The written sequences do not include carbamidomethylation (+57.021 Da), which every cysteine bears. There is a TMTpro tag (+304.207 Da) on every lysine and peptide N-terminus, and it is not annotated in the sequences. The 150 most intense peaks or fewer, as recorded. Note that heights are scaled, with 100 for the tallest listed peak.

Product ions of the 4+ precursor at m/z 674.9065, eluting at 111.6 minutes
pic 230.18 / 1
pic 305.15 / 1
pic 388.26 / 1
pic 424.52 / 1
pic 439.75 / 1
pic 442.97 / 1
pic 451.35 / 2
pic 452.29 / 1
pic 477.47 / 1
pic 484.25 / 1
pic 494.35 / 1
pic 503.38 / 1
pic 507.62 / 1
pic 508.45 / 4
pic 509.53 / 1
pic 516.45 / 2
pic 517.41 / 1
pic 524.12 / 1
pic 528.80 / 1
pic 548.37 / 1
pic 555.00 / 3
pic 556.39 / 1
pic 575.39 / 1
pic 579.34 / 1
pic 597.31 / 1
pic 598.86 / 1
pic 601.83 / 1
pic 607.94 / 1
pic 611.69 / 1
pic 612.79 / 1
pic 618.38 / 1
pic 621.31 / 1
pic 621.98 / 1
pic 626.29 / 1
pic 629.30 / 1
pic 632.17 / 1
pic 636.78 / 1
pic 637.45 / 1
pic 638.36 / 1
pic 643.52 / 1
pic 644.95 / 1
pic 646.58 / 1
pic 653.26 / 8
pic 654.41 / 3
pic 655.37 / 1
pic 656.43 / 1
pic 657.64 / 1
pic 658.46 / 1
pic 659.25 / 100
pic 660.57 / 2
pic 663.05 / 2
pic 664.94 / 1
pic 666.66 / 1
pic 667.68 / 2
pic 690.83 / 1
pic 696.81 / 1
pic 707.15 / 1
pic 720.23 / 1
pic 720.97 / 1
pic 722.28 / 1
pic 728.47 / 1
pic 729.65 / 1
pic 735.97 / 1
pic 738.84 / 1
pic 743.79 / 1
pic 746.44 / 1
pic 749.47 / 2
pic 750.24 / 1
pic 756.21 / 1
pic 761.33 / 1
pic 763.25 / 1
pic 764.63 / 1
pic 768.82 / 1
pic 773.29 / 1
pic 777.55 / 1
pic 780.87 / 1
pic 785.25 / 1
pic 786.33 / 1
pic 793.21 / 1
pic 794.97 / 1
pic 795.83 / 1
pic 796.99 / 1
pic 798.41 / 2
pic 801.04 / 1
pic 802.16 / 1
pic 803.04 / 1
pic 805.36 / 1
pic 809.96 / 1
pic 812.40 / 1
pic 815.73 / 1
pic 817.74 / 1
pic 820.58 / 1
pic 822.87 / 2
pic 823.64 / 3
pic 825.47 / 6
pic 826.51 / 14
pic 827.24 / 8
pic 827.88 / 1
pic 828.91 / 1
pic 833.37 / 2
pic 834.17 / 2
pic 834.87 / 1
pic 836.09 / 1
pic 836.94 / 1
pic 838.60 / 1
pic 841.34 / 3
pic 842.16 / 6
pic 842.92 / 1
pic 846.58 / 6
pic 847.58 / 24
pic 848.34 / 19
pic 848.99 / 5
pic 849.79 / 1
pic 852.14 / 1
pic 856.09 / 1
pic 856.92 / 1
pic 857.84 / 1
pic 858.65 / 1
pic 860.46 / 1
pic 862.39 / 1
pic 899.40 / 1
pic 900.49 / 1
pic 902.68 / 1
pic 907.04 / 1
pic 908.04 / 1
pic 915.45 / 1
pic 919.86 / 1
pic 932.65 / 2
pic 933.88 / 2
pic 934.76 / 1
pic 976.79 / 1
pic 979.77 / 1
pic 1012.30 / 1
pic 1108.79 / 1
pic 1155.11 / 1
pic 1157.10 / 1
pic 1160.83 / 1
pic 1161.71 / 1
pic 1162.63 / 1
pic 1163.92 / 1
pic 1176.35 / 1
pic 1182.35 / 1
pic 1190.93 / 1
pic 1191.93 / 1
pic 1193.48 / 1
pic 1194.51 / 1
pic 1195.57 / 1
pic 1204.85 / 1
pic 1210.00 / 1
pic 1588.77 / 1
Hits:
1) FKM[Oxidation]PEMSIKPQK: 80%
2) FKMPEM[Oxidation]SIKPQK: 15%
Same sequence; the site is what is uncertain.
Protein: Neuroblast differentiation-associated protein AHNAK (AHNAK, Q09666) | Location: 1439-1450 | Precursor neutral mass: 2695.597 Da
Assigned peaks, taking the likeliest candidate: y1 = 451.35, b3(2+) = 516.45, y4(2+) = 555.00, y3-NH3 = 659.25, y9(2+) = 833.37

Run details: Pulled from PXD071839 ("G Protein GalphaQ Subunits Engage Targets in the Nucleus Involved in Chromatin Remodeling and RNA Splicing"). Organism(s): Homo sapiens. Sample conditions: strain: HEK293A; material: cells; extract: streptavidin pulldown of biotinylated proteins; multiplexed conditions: Galphaq(Q209L)-TurboID, Galphaq(wild type)-TurboID, TurboID-CaaX control. Peptides were produced with trypsin as the protease. Instrument used: Orbitrap Fusion. Fragmentation used: CID. Low-resolution MS/MS; allow 0.5 m/z on fragment masses.